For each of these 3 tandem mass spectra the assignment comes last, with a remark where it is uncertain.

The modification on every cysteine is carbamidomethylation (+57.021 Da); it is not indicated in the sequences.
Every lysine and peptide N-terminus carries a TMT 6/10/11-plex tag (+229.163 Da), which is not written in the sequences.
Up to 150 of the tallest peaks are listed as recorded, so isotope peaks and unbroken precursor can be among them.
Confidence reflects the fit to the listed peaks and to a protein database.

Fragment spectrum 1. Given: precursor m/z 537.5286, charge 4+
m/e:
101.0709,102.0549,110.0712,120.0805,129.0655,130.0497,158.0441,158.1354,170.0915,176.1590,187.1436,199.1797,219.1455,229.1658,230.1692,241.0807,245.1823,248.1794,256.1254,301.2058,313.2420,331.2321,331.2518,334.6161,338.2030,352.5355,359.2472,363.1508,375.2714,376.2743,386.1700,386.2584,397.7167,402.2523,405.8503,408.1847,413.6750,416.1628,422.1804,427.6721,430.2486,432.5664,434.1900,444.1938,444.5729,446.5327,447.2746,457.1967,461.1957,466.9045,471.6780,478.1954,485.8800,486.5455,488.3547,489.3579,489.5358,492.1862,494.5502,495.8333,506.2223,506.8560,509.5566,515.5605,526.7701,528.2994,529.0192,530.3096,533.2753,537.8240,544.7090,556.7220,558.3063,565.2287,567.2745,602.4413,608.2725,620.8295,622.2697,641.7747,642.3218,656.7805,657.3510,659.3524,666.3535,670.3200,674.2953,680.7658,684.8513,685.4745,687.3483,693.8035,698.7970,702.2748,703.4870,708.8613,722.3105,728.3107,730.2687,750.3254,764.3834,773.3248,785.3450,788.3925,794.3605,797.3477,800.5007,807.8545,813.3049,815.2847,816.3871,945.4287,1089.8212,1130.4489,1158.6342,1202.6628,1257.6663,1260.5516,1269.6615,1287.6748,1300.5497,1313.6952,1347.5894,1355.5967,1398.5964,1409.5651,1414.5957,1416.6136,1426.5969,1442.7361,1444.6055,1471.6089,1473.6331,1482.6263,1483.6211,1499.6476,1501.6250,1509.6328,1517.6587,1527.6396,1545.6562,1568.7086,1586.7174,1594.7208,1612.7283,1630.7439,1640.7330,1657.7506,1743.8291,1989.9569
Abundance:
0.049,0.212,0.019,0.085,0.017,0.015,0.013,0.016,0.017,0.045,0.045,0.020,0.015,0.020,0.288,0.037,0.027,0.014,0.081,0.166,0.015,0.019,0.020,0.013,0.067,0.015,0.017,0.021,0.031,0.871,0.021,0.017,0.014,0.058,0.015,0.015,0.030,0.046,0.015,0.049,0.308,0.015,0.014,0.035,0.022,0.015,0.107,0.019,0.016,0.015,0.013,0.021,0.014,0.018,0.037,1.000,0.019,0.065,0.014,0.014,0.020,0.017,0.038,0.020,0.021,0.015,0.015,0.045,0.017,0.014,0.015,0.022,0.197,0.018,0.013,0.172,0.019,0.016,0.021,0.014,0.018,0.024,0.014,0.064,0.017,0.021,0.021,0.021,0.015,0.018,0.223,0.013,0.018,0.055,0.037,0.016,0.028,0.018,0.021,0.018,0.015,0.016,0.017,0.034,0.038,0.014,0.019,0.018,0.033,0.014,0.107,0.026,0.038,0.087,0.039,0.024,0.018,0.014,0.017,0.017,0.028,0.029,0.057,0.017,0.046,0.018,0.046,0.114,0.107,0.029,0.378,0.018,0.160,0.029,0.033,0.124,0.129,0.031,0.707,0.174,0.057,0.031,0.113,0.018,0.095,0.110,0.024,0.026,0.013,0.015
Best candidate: unknown

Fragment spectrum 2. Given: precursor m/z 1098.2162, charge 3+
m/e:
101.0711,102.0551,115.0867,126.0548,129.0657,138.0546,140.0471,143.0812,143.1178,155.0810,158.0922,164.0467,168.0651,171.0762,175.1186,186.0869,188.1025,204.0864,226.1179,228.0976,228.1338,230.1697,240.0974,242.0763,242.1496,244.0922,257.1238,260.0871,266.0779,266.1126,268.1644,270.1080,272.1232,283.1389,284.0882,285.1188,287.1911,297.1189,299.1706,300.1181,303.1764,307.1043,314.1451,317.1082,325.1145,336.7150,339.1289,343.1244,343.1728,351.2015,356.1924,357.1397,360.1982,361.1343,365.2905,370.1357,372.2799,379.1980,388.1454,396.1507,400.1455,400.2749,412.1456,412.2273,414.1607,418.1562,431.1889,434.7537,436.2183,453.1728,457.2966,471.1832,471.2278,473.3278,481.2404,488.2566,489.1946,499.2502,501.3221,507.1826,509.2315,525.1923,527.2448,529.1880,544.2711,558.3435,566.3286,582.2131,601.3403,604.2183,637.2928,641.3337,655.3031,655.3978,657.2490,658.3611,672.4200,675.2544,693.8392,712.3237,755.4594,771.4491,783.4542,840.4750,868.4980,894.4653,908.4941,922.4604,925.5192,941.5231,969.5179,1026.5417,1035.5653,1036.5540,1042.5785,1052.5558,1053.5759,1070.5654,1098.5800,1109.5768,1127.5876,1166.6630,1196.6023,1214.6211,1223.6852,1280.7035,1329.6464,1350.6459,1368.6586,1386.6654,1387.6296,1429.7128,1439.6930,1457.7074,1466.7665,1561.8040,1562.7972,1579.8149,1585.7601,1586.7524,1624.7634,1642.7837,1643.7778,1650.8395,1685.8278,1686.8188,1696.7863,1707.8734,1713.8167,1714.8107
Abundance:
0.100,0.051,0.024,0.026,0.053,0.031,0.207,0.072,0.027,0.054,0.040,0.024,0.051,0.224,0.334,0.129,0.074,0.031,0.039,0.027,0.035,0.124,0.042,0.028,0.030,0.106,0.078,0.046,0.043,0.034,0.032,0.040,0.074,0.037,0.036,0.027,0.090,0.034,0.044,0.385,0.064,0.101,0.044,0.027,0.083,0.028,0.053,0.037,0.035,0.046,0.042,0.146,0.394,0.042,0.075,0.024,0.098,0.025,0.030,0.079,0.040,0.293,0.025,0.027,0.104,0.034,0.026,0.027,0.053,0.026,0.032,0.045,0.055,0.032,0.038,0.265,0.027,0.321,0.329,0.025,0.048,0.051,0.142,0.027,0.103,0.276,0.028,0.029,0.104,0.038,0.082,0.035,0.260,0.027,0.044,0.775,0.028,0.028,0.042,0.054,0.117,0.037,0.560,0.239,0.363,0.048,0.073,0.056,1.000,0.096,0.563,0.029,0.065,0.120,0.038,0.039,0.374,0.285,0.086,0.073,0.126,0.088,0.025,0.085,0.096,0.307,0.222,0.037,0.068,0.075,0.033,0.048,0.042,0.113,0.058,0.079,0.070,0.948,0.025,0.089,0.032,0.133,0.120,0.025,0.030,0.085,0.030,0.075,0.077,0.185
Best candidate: GITGPQGETGSDGAQGAP[Oxidation]GEGGLQGPIGLQGQR - fairly high, 90%
Share of listed intensity explained: 77%; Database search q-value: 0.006
Assigned peaks: 925.5192 (y9+), 1579.8149 (y16+), 658.3611 (y6+), 969.5179 (b8+), 783.4542 (b6+), 360.1982 (y3+), 300.1181 (internal P[Oxidation]GE), 1053.5759 (y10+), 868.4980 (y8+), 175.1186 (y1+), 501.3221 (b3+), 1280.7035 (y13+), 400.2749 (b2+), 1070.5654 (b9+), 558.3435 (b4+), 488.2566 (y4+), 840.4750 (b7+), 171.0762 (internal P[Oxidation]G), 1329.6464 (b12+), 357.1397 (internal P[Oxidation]GEG), 527.2448 (internal P[Oxidation]GEGGL), 1642.7837 (b16+), 186.0869 (internal QG), 1127.5876 (b10+), 230.1697 (whole tag), 1643.7778 (b16+ iso1), 1036.5540 (y10-NH3+), 755.4594 (a6+), 1457.7074 (b14+), 244.0922 (internal DGA), 601.3403 (y5+), 414.1607 (internal P[Oxidation]GEGG), 101.0711 (Imm-Q), 372.2799 (a2+), 941.5231 (a8+), 1223.6852 (y12+), 287.1911 (b1+), 1166.6630 (y11+), 1214.6211 (b11+), 1561.8040 (y16-H2O+), 257.1238 (internal GAQ), 1713.8167 (b17+), 1707.8734 (y18+), 1386.6654 (b13+), 1109.5768 (b10-H2O+), 908.4941 (y9-NH3+), 143.0812 (internal P[Oxidation]G-CO), 1562.7972 (y16-H2O+ iso1), 1368.6586 (b13-H2O+), 303.1764 (y2+), 1466.7665 (y15+), 471.2278 (y4-NH3+), 155.0810 (internal GP), 129.0657 (internal GA), 102.0551 (Imm-E), 1429.7128 (a14+), 260.0871 (internal GSD), 299.1706 (internal GLQ), 314.1451 (internal QGQ), 1439.6930 (b14-H2O+), 361.1343 (internal TGSD), 356.1924 (internal GGLQ), 158.0922 (y1-NH3+), 1052.5558 (b9-H2O+), 226.1179 (internal PQ), 771.4491 (y7+), 283.1389 (internal GPQ), 641.3337 (y6-NH3+), 228.1338 (internal GGL), 343.1728 (y3-NH3+), 268.1644 (internal GPI), 1624.7634 (b16-H2O+), 473.3278 (a3+), 1685.8278 (a17+), 242.1496 (internal LQ), 1696.7863 (b17-NH3+), 566.3286 (internal PIGLQG), 242.0763 (internal GSD-H2O), 655.3978 (b5+), 317.1082 (internal GSDG), 434.7537 (y8++), 1585.7601 (b15+), 1650.8395 (y17+), 1196.6023 (b11-H2O+)

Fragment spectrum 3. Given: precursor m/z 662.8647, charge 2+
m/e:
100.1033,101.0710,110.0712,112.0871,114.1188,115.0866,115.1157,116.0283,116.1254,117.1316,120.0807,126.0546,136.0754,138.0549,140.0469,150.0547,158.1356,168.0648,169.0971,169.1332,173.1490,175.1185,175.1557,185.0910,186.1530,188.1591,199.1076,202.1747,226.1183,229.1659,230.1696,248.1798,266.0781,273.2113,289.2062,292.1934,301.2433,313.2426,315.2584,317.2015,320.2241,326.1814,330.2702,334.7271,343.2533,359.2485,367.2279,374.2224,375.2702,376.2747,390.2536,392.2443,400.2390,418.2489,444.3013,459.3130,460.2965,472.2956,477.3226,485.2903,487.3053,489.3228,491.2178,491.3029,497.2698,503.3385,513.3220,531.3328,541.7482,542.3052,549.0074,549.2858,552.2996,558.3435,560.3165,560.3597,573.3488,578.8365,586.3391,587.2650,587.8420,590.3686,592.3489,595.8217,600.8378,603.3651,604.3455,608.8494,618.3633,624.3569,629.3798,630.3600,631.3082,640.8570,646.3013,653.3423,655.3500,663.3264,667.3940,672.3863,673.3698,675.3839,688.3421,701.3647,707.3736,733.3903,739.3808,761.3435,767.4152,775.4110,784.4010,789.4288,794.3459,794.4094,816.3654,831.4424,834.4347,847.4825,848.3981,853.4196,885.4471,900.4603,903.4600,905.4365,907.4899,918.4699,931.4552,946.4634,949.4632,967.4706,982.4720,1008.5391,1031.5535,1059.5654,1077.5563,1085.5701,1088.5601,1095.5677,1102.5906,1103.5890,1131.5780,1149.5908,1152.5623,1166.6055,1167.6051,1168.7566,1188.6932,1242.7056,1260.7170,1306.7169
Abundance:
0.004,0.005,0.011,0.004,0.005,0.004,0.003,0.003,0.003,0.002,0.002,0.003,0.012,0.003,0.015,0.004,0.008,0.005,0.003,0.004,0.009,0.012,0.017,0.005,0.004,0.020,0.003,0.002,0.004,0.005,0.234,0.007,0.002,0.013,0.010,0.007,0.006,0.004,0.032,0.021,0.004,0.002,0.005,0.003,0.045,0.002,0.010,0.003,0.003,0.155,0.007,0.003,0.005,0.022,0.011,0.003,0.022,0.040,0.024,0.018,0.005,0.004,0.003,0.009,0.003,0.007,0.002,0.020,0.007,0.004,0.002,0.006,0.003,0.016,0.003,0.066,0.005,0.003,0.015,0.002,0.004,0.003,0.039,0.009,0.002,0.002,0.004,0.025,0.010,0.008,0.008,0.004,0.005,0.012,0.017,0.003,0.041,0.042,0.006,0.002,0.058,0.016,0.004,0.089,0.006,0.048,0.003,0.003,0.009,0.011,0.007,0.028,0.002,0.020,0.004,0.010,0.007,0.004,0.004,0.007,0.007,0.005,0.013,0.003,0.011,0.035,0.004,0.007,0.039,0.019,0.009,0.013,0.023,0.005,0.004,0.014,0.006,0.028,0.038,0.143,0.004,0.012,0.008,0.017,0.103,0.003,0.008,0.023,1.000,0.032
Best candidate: STLSDTDK - medium, 75%
Assigned peaks: 230.1696 (whole tag), 376.2747 (y1+), 733.3903 (b5+), 592.3489 (y3+), 949.4632 (b7+), 418.2489 (b2+), 317.2015 (b1+), 794.4094 (y5+), 531.3328 (b3+), 1008.5391 (y7+), 907.4899 (y6+), 618.3633 (b4+), 289.2062 (a1+), 491.3029 (y2+), 834.4347 (b6+), 503.3385 (a3+), 390.2536 (a2+), 707.3736 (y4+), 400.2390 (b2-H2O+), 931.4552 (b7-H2O+), 590.3686 (a4+), 513.3220 (b3-H2O+), 359.2485 (y1-NH3+)

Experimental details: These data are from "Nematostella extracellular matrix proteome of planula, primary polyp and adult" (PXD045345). Source species: Nematostella vectensis. The peptides result from digestion with trypsin. Measured on Q Exactive.